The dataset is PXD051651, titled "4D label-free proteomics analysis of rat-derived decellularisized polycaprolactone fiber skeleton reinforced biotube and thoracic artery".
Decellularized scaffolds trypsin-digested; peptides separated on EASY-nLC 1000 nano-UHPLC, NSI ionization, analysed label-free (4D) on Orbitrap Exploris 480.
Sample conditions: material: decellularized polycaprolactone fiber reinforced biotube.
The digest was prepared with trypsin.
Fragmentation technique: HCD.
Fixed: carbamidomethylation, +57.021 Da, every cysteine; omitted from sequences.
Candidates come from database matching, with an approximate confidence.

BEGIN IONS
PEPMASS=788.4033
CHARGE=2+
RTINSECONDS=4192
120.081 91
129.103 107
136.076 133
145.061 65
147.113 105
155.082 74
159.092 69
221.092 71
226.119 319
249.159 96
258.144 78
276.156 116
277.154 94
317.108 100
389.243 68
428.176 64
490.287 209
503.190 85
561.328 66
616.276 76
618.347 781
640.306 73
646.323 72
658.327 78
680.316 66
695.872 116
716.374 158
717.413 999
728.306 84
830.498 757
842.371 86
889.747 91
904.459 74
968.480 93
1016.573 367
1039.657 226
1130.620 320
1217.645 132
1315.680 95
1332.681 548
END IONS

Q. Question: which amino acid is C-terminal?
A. K, lysine.

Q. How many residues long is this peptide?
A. It contains 15 residues.

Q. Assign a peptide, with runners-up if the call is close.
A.
1) GSVN(+0.98)SNWIVGATLEK: 99%

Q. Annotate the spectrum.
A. 129.10 y1-H2O | 145.06 b2 | 147.11 y1 | 159.09 imm(W) | 226.12 b3-H2O | 258.14 y2-H2O | 276.16 y2 | 317.11 internal-N(+0.98)SN | 389.24 y3 | 428.18 b5-H2O | 490.29 y4 | 503.19 internal-N(+0.98)SNW | 561.33 y5 | 618.35 y6 | 658.33 y12-NH3²⁺ | 716.37 y13²⁺ | 717.41 y7 | 728.31 b7-H2O | 830.50 y8 | 842.37 b8-NH3 | 1016.57 y9 | 1130.62 y10 | 1217.65 y11 | 1332.68 y12

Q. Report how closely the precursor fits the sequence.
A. Since the calculated m/z is 788.4043, the error works out to -1.3 ppm.

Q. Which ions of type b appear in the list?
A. b2.

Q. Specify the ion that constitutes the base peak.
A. The ion y7 accounts for m/z 717.413: the last 7 residues (VGATLEK), charge 1+.

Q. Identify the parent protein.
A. Mitochondrial import receptor subunit TOM40 homolog (Tomm40, Q75Q40), residues 316 to 330.